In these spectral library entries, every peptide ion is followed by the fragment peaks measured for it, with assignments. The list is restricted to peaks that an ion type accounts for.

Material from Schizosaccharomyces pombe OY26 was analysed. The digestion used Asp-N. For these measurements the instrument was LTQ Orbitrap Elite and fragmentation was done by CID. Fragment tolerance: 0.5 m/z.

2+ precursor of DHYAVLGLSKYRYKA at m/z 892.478
253.1	7	b2
398.1	11	b3-H2O
416.1	35	b3
417.1	6	b3 iso1
469.2	5	b4-H2O
487.1	35	b4
488.1	6	b4 iso1
537.3	10	y4
568.1	10	b5-H2O
586.2	42	b5
681.4	6	b6-H2O
699.3	30	b6
700.3	22	y5
701.4	5	y5 iso1
702.6	6	b12^2+
756.3	24	b7
757.4	12	b7 iso1
766.6	21	y13^2+
828.4	20	y6
835.1	93	y14^2+
848.1	93	b14^2+
915.4	44	y7
916.5	17	y7 iso1
1028.5	18	y8
1029.7	11	y8 iso1
1068.5	7	y9-NH3
1085.5	100	y9
1086.5	43	y9 iso1
1181.7	7	y10-NH3
1198.6	70	y10
1199.7	31	y10 iso1
1279.7	9	y11-H2O
1280.8	6	y11-H2O iso1
1297.8	26	y11
1298.8	14	y11 iso1
1368.8	34	y12
1369.8	19	y12 iso1
1531.8	12	y13
1532.8	10	y13 iso1
Confidence: confident

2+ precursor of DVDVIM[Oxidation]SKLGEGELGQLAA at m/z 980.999
887.3	21	y9 or b8-NH3
901.2	97	b17^2+
936.8	100	b18^2+
944.5	39	y10
945.5	23	y10 iso1
1017.5	35	b9
1018.6	19	b9 iso1
1057.5	34	y11
1074.4	21	b10
1203.6	23	b11
1204.8	20	b11 iso1
1260.5	17	b12
1389.6	22	b13
1502.7	21	b14
1503.9	20	b14 iso1
Confidence: confident